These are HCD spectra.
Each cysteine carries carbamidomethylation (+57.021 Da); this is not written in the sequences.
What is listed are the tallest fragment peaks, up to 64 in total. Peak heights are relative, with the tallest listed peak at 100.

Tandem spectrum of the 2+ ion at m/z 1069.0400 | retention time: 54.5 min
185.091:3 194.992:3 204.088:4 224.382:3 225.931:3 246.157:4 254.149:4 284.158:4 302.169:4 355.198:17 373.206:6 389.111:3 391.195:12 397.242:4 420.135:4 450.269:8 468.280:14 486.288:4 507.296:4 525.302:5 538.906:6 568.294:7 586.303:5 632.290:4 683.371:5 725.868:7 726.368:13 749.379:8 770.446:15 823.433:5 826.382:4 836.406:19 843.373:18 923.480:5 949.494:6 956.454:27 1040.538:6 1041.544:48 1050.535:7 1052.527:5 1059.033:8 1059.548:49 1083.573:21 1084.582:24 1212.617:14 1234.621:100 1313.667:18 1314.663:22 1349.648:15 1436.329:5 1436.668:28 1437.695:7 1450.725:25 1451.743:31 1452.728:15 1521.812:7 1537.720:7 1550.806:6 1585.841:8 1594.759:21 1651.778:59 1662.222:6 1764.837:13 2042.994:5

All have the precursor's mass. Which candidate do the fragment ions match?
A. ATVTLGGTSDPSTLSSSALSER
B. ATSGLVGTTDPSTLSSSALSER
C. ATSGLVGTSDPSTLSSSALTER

Answer: A
The b and y ion matches total 15 for A, 9 for B and 2 for C.

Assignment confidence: 0.99
Fragment ions:
| m/z | ion |
|---|---|
| 185.091 | int PS |
| 254.149 | b3-H2O |
| 284.158 | int TVT-H2O |
| 302.169 | int TVT |
| 355.198 | b4-H2O |
| 373.206 | b4 |
| 391.195 | y3 |
| 468.280 | b5-H2O |
| 486.288 | b5 |
| 525.302 | b6-H2O |
| 683.371 | b8-H2O |
| 749.379 | y7 |
| 826.382 | y17++ |
| 836.406 | y8 |
| 949.494 | y9 |
| 1050.535 | y10 |
| 1234.621 | y12 |
| 1349.648 | y13 |
| 1436.668 | y14 |
| 1537.720 | y15 |
| 1594.759 | y16 |
| 1651.778 | y17 |
| 1764.837 | y18 |